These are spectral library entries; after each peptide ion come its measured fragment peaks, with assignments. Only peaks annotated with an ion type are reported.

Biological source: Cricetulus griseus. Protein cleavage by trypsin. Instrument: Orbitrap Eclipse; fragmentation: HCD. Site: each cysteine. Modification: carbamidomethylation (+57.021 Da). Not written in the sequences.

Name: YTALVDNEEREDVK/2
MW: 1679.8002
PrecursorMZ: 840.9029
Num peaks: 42
157.13 45 AL-CO internal
185.13 76 AL internal
228.17 43 y2-H2O
237.12 235 a2
246.18 868 y2
247.11 338 b2-H2O
265.12 167 b2
286.17 120 TAL internal
318.14 692 b3-H2O
336.15 249 b3
385.24 53 TALV internal
421.25 208 a4
449.24 267 b4
490.25 51 y4
509.74 45 y8^2
520.31 71 a5
530.30 38 b5-H2O
548.30 68 b5
567.26 46 y9^2
616.78 59 y10^2
646.35 84 y5
663.33 63 b6
673.33 175 y11^2
708.85 486 y12^2
718.32 76 b12^2
718.82 106 b12^2 M+1
759.37 199 y13^2
775.39 86 y6
831.91 182 prec-H2O^2
832.40 220 prec-NH3^2
904.43 84 y7
1018.48 438 y8
1115.49 87 y9-H2O
1116.48 131 y9-NH3
1133.50 795 y9
1214.58 59 y10-H2O
1215.56 89 y10-NH3
1232.57 664 y10
1345.67 212 y11
1416.69 229 y12
1435.63 999 b12
1534.69 246 b13
Estimated probability: 99%